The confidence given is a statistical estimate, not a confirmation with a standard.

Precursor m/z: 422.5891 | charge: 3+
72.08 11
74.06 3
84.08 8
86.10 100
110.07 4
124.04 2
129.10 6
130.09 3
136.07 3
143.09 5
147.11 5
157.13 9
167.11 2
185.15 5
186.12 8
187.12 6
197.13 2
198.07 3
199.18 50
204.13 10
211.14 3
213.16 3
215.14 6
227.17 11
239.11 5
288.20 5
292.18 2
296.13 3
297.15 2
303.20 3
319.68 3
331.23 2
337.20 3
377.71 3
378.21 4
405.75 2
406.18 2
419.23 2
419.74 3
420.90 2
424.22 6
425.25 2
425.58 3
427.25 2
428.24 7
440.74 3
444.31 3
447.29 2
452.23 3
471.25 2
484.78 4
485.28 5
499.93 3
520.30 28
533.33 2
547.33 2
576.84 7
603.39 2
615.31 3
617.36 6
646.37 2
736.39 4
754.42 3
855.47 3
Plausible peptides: {"LLAITHGVSAVGK": "99%"}
Modifications: none
Chemical formula: C57H100N16O16
Calculated mass: 1264.7503 Da
Precursor error: -3.8 ppm
Bonds covered: 9 of 12
Order not shown by the fragments: G7-A10
Matched peaks:
72.08 11 immonium V
74.06 3 y1^2
84.08 8 immonium K-NH3
86.10 100 immonium L/I
110.07 4 immonium H
124.04 2 ?
129.10 6 y1-H2O
130.09 3 y1-NH3
136.07 3 ?
143.09 5 ?
147.11 5 y1
157.13 9 ?
167.11 2 ?
185.15 5 ?
186.12 8 y2-H2O
187.12 6 ?
197.13 2 int. IT-H2O
198.07 3 ?
199.18 50 a2
204.13 10 y2
211.14 3 ?
213.16 3 ?
215.14 6 int. IT
227.17 11 b2
239.11 5 int. TH
288.20 5 ?
292.18 2 ?
296.13 3 int. THG
297.15 2 ?
303.20 3 y3
319.68 3 ?
331.23 2 ?
337.20 3 ?
377.71 3 y8^2
378.21 4 ?
405.75 2 ?
406.18 2 ?
419.23 2 y9-H2O^2
419.74 3 ?
420.90 2 ?
424.22 6 ?
425.25 2 ?
425.58 3 ?
427.25 2 ?
428.24 7 y9^2
440.74 3 ?
444.31 3 ?
447.29 2 ?
452.23 3 ?
471.25 2 ?
484.78 4 y10^2
485.28 5 ?
499.93 3 ?
520.30 28 y11^2
533.33 2 ?
547.33 2 ?
576.84 7 y12^2
603.39 2 ?
615.31 3 ?
617.36 6 y7
646.37 2 ?
736.39 4 ?
754.42 3 y8
855.47 3 y9

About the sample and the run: The sample derives from Pseudomonas taiwanensis. The study tests whether the three respiratory-chain NADH dehydrogenases of the obligate aerobe Pseudomonas taiwanensis are essential, and how knocking out their genes affects physiology and metabolism. Proteomes of wild type and knockout strains were sampled at early, mid and late exponential growth. Recorded for this sample: strain: VLB120; material: cells. Digestion of the proteins employed trypsin. Mass spectrometer: 6550 iFunnel Q-TOF LC/MS.